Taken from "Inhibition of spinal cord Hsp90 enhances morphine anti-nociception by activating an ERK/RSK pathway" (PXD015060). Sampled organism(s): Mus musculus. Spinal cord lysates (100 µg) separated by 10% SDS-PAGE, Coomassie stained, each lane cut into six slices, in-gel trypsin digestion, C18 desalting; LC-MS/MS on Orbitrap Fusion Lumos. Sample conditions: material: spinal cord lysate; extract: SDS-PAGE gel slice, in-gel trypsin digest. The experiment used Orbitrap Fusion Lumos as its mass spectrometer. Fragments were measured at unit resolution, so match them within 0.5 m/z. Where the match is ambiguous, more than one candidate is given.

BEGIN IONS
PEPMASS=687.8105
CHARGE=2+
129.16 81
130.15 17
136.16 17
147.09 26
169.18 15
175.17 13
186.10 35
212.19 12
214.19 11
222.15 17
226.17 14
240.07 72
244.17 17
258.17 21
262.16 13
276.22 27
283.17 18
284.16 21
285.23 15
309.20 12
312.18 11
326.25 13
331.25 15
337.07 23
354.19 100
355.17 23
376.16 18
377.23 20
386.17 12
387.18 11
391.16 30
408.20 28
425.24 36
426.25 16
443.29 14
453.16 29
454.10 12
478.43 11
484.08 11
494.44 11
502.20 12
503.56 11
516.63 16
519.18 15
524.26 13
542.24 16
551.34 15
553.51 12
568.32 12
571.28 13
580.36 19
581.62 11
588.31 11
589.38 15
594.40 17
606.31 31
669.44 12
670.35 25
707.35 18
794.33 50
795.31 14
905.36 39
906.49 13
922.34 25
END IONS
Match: (pyro)-QQNVQSTSQDEK
Confidence: 99%
Formula: C54H87N17O25 | Theoretical neutral mass: 1373.6059 Da | Precursor mass error: +0.4 ppm | From protein: WASH complex subunit 4 (Washc4, Q3UMB9) | Taxon: Mus musculus | Observed mass: 1373.606 Da | Stretches of unproven order: Q1-Q2, N3-V4
Ion assignments: y1-18 129.16, y1 147.09, b2-18 222.15, b2 240.07, y2-18 258.17, y2 276.22, b3-17 337.07, b3 or y6^2+ 354.19, y3 391.16, a4 425.24, b4 453.16, b4 M+1 454.10, y4-17 or y9-18^2+ 502.20, y4 519.18, y10^2+ 568.32, y5 606.31, y6 707.35, y7 794.33, y7 M+1 795.31, y8-17 905.36, y8-17 M+1 906.49, y8 922.34